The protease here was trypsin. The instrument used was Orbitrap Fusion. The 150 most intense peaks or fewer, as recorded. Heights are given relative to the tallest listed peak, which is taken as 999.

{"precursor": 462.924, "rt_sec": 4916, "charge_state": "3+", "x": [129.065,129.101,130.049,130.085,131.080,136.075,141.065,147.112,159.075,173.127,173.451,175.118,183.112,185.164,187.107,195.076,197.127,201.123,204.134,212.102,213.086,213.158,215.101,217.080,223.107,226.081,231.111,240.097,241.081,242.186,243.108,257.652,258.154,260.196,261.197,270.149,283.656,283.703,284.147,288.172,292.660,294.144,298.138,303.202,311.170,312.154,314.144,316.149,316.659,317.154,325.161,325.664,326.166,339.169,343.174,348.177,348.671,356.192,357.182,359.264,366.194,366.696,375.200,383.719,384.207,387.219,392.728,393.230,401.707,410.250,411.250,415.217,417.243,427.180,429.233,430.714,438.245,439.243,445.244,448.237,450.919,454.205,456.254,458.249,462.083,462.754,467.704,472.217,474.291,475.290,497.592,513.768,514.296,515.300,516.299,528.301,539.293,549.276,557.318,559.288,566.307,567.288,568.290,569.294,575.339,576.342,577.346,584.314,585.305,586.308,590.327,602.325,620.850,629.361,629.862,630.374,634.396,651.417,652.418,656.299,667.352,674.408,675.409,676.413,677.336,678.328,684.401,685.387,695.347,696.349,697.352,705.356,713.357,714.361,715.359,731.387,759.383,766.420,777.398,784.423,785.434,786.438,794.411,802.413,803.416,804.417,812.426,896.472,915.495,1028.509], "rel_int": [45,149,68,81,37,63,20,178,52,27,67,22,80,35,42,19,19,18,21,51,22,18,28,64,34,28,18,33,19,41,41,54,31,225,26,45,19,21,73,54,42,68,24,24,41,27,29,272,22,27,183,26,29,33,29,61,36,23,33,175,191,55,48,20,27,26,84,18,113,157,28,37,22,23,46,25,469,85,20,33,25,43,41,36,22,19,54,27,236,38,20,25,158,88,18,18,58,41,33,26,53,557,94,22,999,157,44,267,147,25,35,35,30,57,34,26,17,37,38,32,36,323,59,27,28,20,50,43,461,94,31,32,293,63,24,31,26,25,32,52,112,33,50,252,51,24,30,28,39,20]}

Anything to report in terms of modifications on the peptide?
No reportable modification.

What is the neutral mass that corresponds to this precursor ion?
Using (m/z − 1.00728) × 3, the mass is 1385.750 Da.

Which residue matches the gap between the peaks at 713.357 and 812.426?
The residue mass of valine (V) is 99.068, which matches the gap of 99.069.

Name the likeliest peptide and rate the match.
EGRLEQVTDVLK 99%

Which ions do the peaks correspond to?
129.10 (y1-H2O+), 130.09 (y1-NH3+), 147.11 (y1+), 159.08 (a2+), 173.13 (int(VT-CO)), 183.11 (int(VT-H2O)), 185.16 (int(VL-CO)), 187.11 (int(DV-CO)), 201.12 (int(VT)), 213.16 (int(VL)), 215.10 (int(DV)), 217.08 (int(TD)), 242.19 (y2-H2O+), 260.20 (y2+), 261.20 (y2+ 13C), 284.15 (b5-H2O++), 288.17 (y5++), 298.14 (int(VTD-H2O)), 316.15 (int(VTD)), 317.15 (int(VTD) 13C), 325.16 (b3-H2O+), 326.17 (b3-H2O+ 13C), 343.17 (b3+), 348.18 (b6-H2O++), 348.67 (b6-NH3++), 357.18 (b6++), 359.26 (y3+), 392.73 (y7-H2O++), 393.23 (y7-H2O++ 13C), 415.22 (int(VTDV)), 429.23 (int(TDVL)), 438.25 (b4-H2O+), 448.24 (b8-H2O++), 456.25 (b4+), 474.29 (y4+), 475.29 (y4+ 13C), 567.29 (b5-H2O+), 568.29 (b5-H2O+ 13C), 569.29 (b5-H2O+ 13C2), 575.34 (y5+), 576.34 (y5+ 13C), 577.35 (y5+ 13C2), 585.31 (b5+), 586.31 (b5+ 13C), 620.85 (y11-NH3++), 629.36 (y11++), 629.86 (y11++ 13C), 674.41 (y6+), 675.41 (y6+ 13C), 676.41 (y6+ 13C2), 695.35 (b6-H2O+), 696.35 (b6-H2O+ 13C), 697.35 (b6-H2O+ 13C2), 713.36 (b6+), 714.36 (b6+ 13C), 715.36 (b6+ 13C2), 785.43 (y7-NH3+), 786.44 (y7-NH3+ 13C), 794.41 (b7-H2O+), 812.43 (b7+), 1028.51 (b9+)

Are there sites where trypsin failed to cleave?
1: after R3.

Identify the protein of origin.
ACT domain protein (CLOSTASPAR_05068, C0D721, [Clostridium] asparagiforme), residues 14 to 25.